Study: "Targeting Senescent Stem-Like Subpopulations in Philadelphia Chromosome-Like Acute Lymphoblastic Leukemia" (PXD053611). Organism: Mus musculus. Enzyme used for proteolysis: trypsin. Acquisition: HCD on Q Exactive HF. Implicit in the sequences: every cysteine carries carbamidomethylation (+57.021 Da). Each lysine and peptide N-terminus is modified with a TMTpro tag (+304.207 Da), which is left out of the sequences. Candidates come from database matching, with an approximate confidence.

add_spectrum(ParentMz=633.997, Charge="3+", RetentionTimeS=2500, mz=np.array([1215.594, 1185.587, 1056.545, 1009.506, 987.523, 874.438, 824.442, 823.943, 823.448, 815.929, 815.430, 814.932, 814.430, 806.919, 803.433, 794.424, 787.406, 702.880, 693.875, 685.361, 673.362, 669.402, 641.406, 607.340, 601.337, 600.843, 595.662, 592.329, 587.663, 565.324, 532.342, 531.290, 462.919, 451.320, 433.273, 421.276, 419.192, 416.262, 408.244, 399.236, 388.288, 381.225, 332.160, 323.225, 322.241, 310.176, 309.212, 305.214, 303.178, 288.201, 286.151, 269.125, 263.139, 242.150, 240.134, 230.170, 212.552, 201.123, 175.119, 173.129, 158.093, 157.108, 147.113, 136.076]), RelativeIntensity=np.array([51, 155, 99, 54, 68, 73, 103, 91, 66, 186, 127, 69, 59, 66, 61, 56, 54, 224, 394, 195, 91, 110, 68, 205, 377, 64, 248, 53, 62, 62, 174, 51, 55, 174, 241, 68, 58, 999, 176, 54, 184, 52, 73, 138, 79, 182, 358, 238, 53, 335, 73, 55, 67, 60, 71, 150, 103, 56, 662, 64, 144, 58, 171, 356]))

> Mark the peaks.
157.108: y1-H2O; 158.093: y1-NH3; 173.129: int LS-CO; 175.119: y1; 201.123: int LS; 242.150: int LQ; 286.151: y2-NH3; 303.178: y2; 305.214: whole tag; 309.212: b2^2+; 399.236: y3-NH3; 408.244: b4-H3PO4^2+; 416.262: y3; 531.290: y4; 565.324: b7-H3PO4^2+; 600.843: b8-H3PO4^2+; 601.337: p-H3PO4^3+; 673.362: y6; 693.875: b10-H3PO4^2+; 787.406: y7; 874.438: y8; 987.523: y9; 1009.506: b5-NH3; 1056.545: y10-H3PO4; 1185.587: y11-H3PO4

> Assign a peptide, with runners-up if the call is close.
RRES[Phospho]LSNAADLQR (confidence 0.99)

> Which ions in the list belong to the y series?
y1, y2, y3, y4, y6, y7, y8 and y9.

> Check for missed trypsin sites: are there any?
Yes, 2; the enzyme did not cut after R1 and R2.

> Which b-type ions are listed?
b2.

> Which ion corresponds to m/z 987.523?
The ion y9 gives the peak at m/z 987.523; it corresponds to the last 9 residues (LSNAADLQR), charge 1+.